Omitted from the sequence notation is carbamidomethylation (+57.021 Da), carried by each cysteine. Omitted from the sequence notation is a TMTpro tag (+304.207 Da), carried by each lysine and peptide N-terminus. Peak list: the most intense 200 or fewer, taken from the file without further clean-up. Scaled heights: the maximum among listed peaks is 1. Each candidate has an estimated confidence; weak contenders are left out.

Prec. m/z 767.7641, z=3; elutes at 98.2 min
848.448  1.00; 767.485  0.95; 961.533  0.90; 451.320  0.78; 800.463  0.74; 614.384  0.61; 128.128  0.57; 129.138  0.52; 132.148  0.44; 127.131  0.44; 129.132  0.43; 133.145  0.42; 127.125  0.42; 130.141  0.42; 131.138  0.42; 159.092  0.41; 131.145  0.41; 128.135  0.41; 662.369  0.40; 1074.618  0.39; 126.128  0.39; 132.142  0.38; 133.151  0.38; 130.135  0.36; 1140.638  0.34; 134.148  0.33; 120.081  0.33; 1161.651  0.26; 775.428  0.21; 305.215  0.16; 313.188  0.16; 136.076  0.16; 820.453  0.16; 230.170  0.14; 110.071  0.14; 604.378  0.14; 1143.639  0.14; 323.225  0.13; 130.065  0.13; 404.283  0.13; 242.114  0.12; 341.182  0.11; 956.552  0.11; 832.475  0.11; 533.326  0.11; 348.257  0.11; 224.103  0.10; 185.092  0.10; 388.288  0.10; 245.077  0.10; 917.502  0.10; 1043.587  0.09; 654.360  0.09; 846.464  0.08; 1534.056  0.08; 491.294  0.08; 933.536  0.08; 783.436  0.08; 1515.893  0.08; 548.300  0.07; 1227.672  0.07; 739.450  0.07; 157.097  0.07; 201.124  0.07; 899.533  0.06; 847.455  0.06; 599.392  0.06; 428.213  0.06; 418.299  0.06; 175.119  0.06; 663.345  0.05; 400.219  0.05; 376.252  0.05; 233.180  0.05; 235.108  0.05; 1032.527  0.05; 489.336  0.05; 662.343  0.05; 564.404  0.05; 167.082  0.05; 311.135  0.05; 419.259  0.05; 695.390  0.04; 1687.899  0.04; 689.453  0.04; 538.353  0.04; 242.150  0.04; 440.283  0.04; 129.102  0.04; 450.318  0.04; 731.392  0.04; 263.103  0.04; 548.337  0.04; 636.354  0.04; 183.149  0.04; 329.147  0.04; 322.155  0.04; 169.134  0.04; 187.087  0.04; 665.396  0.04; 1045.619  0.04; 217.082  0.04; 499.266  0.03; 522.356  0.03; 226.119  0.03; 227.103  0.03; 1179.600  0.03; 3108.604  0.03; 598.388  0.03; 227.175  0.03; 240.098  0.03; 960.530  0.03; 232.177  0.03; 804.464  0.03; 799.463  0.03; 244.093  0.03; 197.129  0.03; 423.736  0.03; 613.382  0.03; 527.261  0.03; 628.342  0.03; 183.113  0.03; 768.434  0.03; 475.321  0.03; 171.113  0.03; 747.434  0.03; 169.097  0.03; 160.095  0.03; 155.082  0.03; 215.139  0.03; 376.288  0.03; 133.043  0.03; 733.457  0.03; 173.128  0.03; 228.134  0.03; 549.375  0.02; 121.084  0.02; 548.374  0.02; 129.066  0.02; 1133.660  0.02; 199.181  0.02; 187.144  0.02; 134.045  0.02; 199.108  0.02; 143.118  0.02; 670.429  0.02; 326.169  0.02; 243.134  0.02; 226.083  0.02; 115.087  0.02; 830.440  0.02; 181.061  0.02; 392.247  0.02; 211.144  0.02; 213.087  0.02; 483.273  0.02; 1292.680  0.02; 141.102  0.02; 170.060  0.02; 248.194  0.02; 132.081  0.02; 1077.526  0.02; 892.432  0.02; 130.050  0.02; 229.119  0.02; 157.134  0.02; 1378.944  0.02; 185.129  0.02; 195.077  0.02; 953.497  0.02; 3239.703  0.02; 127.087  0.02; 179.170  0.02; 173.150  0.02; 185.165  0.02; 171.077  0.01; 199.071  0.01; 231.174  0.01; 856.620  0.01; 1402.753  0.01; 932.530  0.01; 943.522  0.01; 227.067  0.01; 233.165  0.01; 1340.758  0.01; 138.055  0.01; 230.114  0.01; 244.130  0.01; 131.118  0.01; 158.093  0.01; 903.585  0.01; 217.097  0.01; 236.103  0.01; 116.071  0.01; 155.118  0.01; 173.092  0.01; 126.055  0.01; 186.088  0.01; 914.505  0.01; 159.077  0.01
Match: VEEWLLSPSGVWYK (99%)
Mods: only the fixed ones | Protein match: Immunoglobulin superfamily member 3 (Igsf3, A0A8I6AJX2) | Protein positions: 940-953 | Protein's organism: Rattus norvegicus | Precursor neutral mass: 2300.270 Da | Order not shown by the fragments: none
Peak assignments:
848.448,b4
961.533,b5
451.320,y1
800.463,y3
614.384,y2
128.128,reporter
129.138,reporter
132.148,reporter
127.131,reporter
129.132,reporter
133.145,reporter
127.125,reporter
130.141,reporter
131.138,reporter
159.092,immonium W
131.145,reporter
128.135,reporter
662.369,b3
1074.618,b6
126.128,reporter
132.142,reporter
133.151,reporter
130.135,reporter
1140.638,y7
134.148,reporter
1161.651,b7
305.215,intact tag
136.076,immonium Y
820.453,a4
1143.639,b7-H2O
404.283,b1
242.114,internal-PSG
341.182,internal-PSGV
956.552,y5
533.326,b2
224.103,internal-PSG-H2O
185.092,internal-SP
1043.587,y6
933.536,a5
783.436,y3-NH3
1227.672,y8
157.097,internal-GV
201.124,internal-LS
899.533,y4
167.082,internal-SP-H2O
1687.899,b12
129.102,internal-GV-CO
329.147,internal-SPSG
226.119,internal-SGV-H2O
227.175,internal-LL
527.261,internal-PSGVW
183.113,internal-LS-H2O
160.095,immonium W isotope
376.288,a1
173.128,internal-LS-CO
1133.660,a7
199.181,internal-LL-CO
830.440,b4-H2O
1402.753,b10
943.522,b5-H2O
1340.758,y9
244.130,internal-SGV

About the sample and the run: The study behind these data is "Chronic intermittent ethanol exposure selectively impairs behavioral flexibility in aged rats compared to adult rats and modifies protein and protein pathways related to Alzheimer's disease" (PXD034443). The sample under study is from Rattus norvegicus. The sample: material: hippocampus; time: young adult (8 weeks old at start); tmt mix: ethanol gavage and water gavage rats; fraction: 13. Proteins were proteolysed with trypsin. Which instrument? Q Exactive HF.